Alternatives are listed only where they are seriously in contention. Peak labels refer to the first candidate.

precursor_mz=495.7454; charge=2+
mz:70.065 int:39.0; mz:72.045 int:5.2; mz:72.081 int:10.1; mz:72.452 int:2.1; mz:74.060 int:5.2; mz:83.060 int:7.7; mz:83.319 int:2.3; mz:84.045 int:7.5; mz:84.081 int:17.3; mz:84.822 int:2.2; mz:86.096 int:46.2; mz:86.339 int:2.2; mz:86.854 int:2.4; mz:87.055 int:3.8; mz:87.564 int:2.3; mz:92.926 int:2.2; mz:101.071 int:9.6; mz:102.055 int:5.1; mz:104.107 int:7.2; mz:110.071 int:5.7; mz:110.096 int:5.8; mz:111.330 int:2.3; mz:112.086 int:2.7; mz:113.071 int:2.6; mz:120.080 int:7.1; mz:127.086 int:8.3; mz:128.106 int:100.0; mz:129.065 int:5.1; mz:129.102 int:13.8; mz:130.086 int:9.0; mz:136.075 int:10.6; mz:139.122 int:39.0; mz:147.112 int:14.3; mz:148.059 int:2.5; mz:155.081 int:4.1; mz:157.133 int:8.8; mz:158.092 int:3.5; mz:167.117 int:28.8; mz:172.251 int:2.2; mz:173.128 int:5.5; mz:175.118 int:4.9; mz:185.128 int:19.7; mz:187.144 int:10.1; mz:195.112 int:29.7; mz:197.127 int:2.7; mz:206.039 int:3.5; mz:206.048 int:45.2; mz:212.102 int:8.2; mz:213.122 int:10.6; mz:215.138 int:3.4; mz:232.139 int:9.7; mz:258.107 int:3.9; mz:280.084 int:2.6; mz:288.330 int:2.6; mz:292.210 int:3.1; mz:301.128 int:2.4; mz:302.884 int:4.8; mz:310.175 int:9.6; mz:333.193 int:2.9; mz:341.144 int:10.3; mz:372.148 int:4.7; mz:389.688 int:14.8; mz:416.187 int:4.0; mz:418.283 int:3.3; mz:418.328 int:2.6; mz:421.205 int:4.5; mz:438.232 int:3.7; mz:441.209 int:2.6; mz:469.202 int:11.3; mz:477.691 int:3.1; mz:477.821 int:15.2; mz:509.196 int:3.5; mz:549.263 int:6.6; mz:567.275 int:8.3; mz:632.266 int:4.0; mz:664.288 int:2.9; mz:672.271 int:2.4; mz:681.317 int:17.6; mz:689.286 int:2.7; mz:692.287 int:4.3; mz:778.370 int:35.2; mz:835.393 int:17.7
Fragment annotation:
mz,ion
147.11,y1+ +K
438.23,y3+ +QY
567.28,y4+ +E
778.37,y6+ +PN
389.69,y6++
835.39,y7+ +G
213.12,b2+ +(ac)-LG
310.18,b3+ +P
681.32,b6+ +NEQ
129.10,y1-H2O+
130.09,y1-NH3+
421.21,y3-NH3+
549.26,y4-H2O+
195.11,b2-H2O+
664.29,b6-NH3+
128.11,a1+
185.13,a2+
127.09,internal-GP-CO
155.08,internal-GP
212.10,internal-PN
258.11,internal-EQ
341.14,internal-PNE
372.15,internal-NEQ
469.20,internal-PNEQ
632.27,internal-PNEQY
70.07,immonium P
84.05,immonium E-H2O
84.08,immonium K-NH3
86.10,immonium L/I
87.06,immonium N
101.07,immonium Q
102.06,immonium E
136.08,immonium Y
Possible sequences:
#1 (ac)-LGPNEQYK (85%)
Molecular formula: C44H67N11O15 | Precursor error: -5.6 ppm | Bonds covered: 7 of 7 | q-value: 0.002 | From protein: Cytochrome c oxidase subunit NDUFA4 (Ndufa4, Q62425) | Location: 57-64

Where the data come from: Sample from Mus musculus. Sample details: genotype: wild type; treatment: anti-DBT antibody pull-down. The proteins were cleaved with trypsin. Fragmentation: HCD; instrument: Q Exactive.